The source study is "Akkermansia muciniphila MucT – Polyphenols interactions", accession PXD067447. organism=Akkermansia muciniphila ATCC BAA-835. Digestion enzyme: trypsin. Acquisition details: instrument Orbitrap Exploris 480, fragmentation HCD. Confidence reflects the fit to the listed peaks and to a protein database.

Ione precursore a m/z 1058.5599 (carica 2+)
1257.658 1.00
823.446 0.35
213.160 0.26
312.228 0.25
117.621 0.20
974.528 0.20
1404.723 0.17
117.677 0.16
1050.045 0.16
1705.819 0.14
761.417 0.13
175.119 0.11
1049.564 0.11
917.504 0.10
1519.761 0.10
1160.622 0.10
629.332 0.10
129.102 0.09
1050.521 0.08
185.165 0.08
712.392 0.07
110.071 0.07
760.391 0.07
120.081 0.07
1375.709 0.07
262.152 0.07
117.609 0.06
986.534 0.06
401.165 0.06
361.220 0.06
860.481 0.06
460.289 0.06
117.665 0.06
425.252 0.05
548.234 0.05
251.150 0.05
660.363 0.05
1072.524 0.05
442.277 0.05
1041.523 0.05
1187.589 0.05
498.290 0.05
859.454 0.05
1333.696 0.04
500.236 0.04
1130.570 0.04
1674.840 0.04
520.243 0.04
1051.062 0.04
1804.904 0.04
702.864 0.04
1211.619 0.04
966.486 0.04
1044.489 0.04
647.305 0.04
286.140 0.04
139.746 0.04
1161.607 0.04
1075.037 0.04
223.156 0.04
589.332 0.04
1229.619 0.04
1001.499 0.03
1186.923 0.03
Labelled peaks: 1257.66 = y12, 213.16 = b2, 312.23 = b3, 974.53 = y10, 1404.72 = y13, 1050.05 = prec-NH3^2+, 1705.82 = y16, 761.42 = y7, 175.12 = y1, 1049.56 = prec-H2O^2+, 917.50 = y9, 1519.76 = y14, 1160.62 = y11, 629.33 = y12^2+, 185.17 = a2, 712.39 = b7, 760.39 = y14^2+, 120.08 = imm. F, 262.15 = y2, 401.17 = VGED internal, 361.22 = y3, 860.48 = y8, 460.29 = y4, 660.36 = y6, 442.28 = y4-H2O, 859.45 = b8, 1804.90 = y17, 702.86 = y13^2+, 286.14 = VGE internal, 589.33 = y5
Leading candidate: VLVVGEDFPWGGVTAEVVSR
Probability correct: 99%
Chemical formula: C97H150N24O29
Monoisotopic mass: 2115.1001 Da
Mass error: +2.5 ppm
Bond coverage: 17 of 19
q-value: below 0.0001
Source protein: Transketolase central region (Amuc_0886, B2UQI4)
Location: 255-274
Species: Akkermansia muciniphila
Observed mass: 2115.105 Da